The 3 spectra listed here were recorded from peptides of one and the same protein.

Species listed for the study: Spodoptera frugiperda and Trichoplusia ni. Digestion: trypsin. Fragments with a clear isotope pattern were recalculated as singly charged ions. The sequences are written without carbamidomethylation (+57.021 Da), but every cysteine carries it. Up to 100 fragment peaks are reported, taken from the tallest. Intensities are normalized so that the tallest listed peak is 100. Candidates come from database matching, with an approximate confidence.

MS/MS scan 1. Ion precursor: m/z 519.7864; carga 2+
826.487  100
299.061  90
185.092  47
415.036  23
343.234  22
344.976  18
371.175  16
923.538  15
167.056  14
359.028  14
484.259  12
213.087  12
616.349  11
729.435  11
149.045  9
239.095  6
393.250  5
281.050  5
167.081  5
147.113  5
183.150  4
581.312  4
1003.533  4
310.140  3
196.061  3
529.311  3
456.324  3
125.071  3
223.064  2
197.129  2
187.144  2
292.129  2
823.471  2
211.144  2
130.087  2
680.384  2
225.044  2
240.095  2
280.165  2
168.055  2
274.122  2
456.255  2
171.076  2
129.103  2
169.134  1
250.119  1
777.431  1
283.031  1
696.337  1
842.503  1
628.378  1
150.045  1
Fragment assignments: 129.103 -> y1-18 | 130.087 -> y1-17 | 147.113 -> y1 | 169.134 -> internal-PV-28 | 183.150 -> internal-PI-28 | 185.092 -> a2 | 197.129 -> internal-PV | 211.144 -> internal-PI | 213.087 -> b2 | 274.122 -> internal-IC | 292.129 -> b3-18 | 310.140 -> b3 | 343.234 -> y3 | 371.175 -> internal-PIC | 484.259 -> internal-PICI | 581.312 -> internal-PPICI | 616.349 -> y5 | 680.384 -> internal-PICIPV | 696.337 -> b6 | 729.435 -> y6 | 826.487 -> y7 | 923.538 -> y8
Candidate: DPPICIPVK
Match probability: 0.99

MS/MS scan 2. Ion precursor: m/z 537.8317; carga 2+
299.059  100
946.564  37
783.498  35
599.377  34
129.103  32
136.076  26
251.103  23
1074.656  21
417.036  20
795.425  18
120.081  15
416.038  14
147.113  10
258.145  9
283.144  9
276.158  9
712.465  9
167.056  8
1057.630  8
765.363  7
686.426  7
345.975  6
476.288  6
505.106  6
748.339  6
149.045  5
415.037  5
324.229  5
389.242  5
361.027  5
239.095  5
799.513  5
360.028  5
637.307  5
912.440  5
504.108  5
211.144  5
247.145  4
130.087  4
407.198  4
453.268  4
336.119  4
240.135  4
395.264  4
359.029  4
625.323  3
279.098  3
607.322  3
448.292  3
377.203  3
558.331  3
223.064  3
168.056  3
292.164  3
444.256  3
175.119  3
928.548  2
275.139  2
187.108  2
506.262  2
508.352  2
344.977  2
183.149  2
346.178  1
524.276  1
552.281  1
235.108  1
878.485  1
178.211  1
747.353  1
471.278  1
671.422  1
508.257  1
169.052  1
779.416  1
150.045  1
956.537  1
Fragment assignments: 129.103 -> y1-18 | 130.087 -> y1-17 | 136.076 -> Imm-Y | 147.113 -> y1 | 258.145 -> y2-18 | 275.139 -> b2-17 | 276.158 -> y2 | 292.164 -> b2 | 324.229 -> internal-LPL | 346.178 -> b3-17 | 389.242 -> y3 | 395.264 -> internal-ALPL | 448.292 -> a4 | 476.288 -> b4 | 599.377 -> y5 | 686.426 -> b6 | 712.465 -> y6 | 783.498 -> y7 | 799.513 -> b7 | 928.548 -> b8 | 946.564 -> y8 | 1074.656 -> p
Candidate: KYALPLIEK
Match probability: 0.99

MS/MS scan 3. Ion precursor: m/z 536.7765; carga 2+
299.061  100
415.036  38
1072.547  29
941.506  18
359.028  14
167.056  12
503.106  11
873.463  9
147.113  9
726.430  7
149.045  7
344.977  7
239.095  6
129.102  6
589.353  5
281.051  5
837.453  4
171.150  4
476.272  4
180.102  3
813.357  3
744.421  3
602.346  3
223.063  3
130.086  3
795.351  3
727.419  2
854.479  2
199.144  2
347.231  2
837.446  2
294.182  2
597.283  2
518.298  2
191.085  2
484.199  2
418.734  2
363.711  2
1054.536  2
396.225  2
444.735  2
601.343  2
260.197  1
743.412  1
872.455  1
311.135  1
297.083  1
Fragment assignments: 129.102 -> y1-18 | 130.086 -> y1-17 | 147.113 -> y1 | 191.085 -> a2 | 260.197 -> y2 | 347.231 -> y3 | 363.711 -> y6^2 | 418.734 -> y7-18^2 | 476.272 -> y4 | 484.199 -> b4 | 589.353 -> y5 | 597.283 -> b5 | 795.351 -> b7-18 | 813.357 -> b7 | 837.446 -> y7-17 | 854.479 -> y7 | 941.506 -> y8 | 1072.547 -> p
Candidate: MSQHLESLK
Match probability: 0.99

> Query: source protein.
NADH-cytochrome b5 reductase (LOC113508463, A0A7E5X2B7, Trichoplusia ni).

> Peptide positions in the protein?
KYALPLIEK (62-70), MSQHLESLK (147-155), DPPICIPVK (185-193).

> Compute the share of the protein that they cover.
Residues covered: 27; residues in the protein: 321; coverage: 8%.